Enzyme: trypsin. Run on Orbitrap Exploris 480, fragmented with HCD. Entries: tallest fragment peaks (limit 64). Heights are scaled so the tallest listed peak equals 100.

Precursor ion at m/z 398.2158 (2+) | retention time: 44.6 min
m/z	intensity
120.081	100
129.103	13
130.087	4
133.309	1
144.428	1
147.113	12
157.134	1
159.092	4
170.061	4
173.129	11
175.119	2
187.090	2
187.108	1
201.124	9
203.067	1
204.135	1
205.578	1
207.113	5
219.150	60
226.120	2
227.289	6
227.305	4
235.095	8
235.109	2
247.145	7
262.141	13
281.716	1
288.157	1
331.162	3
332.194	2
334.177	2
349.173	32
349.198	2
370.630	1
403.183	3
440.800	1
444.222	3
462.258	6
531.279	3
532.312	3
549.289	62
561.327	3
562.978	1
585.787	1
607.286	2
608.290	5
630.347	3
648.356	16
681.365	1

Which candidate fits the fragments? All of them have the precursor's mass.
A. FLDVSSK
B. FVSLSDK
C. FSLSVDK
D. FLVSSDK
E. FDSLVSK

B
Totals of matched b and y ions: 2 for A, 8 for B, 5 for C, 4 for D and 2 for E.

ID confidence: 0.99
Ions assigned:
| m/z | ion |
|---|---|
| 120.08 | immonium F |
| 129.10 | y1-H2O |
| 130.09 | y1-NH3 |
| 147.11 | y1 |
| 173.13 | internal-SL-CO |
| 187.11 | internal-VS |
| 201.12 | internal-SL |
| 203.07 | internal-SD |
| 219.15 | a2 |
| 247.15 | b2 |
| 262.14 | y2 |
| 288.16 | internal-SLS |
| 331.16 | y3-H2O |
| 334.18 | b3 |
| 349.17 | y3 |
| 403.18 | internal-SLSD |
| 462.26 | y4 |
| 531.28 | y5-H2O |
| 549.29 | y5 |
| 630.35 | y6-H2O |
| 648.36 | y6 |